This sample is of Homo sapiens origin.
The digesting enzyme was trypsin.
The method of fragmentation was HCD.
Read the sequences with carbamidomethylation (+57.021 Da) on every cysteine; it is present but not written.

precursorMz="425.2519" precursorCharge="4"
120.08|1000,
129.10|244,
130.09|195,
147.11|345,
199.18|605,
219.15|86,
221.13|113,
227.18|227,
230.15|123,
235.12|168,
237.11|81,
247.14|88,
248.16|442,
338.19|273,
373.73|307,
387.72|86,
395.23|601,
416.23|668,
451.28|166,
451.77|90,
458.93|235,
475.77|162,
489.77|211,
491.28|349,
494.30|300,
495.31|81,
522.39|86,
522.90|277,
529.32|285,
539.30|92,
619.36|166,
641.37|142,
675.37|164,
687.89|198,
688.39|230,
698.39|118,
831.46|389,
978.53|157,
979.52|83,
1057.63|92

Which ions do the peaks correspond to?
m/z 147.11: y1 +K
m/z 248.16: y2 +T
m/z 395.23: y3 +F
m/z 494.30: y4 +V
m/z 641.37: y5 +F
m/z 698.39: y6 +G
m/z 619.36: y11²⁺
m/z 687.89: y12²⁺ +H
m/z 458.93: y12³⁺
m/z 491.28: y13³⁺ +P
m/z 227.18: b2 +LL
m/z 451.28: b8²⁺
m/z 1057.63: b10 +VG
m/z 529.32: b10²⁺
m/z 129.10: y1-H2O
m/z 130.09: y1-NH3
m/z 230.15: y2-H2O
m/z 199.18: a2
m/z 219.15: int FV-CO
m/z 235.12: int PH
m/z 247.14: int FV
m/z 675.37: int PHIRGN
m/z 120.08: imm(F)
m/z 688.39: y12²⁺ M+1

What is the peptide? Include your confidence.
LLPHIRGNVGFVFTK
ID confidence: firm

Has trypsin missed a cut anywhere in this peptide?
The sequence shows 1: after R6.

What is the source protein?
Large ribosomal subunit protein uL10 (RPLP0, P05388), residues 78 to 92.

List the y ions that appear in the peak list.
y1, y2, y3, y4, y5, y6, y11, y12 and y13.